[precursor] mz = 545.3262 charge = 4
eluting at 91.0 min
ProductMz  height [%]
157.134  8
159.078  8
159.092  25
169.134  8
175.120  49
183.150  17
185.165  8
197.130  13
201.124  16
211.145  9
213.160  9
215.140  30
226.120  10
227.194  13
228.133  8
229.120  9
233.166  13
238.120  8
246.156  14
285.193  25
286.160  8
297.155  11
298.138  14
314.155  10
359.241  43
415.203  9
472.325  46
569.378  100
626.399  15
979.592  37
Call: FLKPQATVWKPAELPLALR, 90%
Intensity explained: 70%; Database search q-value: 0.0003; Neutral mass: 2177.276 Da
Annotated peaks: 175.120 is y1, 359.241 is y3, 472.325 is y4, 569.378 is y5, 285.193 is y5²⁺, 979.592 is y9, 233.166 is a2, 183.150 is int LP-CO, 201.124 is int TV, 211.145 is int LP, 226.120 is int PQ, 297.155 is int PQA, 298.138 is int PAE, 159.092 is imm(W)

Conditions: The biological source of the sample is Paracoccus denitrificans PD1222. Recorded for this sample: strain: PD1222; material: cells; time: mid-exponential phase; extract: SDS lysate, tryptic peptides (SP3). The protease here was trypsin. The measurements were made on Q Exactive.